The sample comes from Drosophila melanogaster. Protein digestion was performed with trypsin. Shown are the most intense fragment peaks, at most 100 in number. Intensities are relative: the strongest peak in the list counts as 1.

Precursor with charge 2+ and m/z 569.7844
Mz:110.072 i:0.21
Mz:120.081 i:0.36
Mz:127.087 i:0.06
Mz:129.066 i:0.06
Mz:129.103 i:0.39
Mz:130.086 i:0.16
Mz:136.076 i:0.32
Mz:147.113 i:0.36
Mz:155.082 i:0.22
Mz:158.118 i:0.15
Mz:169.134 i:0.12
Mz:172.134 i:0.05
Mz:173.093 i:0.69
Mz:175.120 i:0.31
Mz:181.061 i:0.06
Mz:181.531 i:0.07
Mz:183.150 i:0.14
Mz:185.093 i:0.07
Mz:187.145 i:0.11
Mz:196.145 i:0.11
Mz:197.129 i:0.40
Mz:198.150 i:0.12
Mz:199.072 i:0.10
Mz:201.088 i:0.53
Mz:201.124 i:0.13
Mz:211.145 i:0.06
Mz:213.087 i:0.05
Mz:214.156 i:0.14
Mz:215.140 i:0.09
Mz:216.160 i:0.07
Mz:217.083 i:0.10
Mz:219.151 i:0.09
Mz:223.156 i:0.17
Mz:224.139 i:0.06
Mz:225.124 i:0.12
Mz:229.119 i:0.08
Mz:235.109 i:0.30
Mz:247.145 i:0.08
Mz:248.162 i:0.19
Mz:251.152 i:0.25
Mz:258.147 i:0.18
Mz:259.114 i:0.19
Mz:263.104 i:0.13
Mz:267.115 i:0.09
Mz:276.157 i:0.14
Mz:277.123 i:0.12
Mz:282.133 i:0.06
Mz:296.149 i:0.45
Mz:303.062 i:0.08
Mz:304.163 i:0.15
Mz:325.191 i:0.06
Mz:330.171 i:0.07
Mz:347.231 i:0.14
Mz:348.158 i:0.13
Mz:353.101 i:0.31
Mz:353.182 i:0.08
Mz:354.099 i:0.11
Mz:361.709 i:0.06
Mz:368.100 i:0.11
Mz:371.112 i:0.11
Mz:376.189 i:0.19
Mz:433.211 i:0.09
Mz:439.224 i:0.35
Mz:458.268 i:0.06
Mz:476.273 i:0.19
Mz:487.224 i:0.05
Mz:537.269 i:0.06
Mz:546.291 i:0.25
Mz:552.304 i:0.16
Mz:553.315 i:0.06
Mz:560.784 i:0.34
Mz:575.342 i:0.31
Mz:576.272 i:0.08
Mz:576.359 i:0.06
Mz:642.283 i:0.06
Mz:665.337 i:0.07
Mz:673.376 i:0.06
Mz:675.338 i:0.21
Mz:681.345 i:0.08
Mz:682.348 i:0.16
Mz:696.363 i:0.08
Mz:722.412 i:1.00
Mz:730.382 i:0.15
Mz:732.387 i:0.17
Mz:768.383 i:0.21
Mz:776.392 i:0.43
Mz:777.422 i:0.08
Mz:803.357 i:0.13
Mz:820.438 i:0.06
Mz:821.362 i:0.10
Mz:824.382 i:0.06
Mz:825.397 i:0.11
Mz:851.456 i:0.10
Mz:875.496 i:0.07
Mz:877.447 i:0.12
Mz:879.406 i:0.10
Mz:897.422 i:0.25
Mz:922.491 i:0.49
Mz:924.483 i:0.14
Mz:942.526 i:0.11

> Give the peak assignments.
129.103 → y1-H2O
147.113 → y1
439.224 → y3
560.784 → prec-H2O++
136.076 → Imm-Y
897.422 → y7
768.383 → y6
258.147 → y2-H2O
682.348 → b6-H2O
130.086 → y1-NH3
552.304 → y4
214.156 → a2
276.157 → y2
225.124 → b2-NH3
879.406 → y7-H2O
681.345 → y5
353.182 → b3-H2O
224.139 → b2-H2O

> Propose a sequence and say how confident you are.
{"QLESELYEK": 0.99}

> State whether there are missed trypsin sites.
Missed cleavages: none.

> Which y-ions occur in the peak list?
y1, y2, y3, y4, y5, y6 and y7.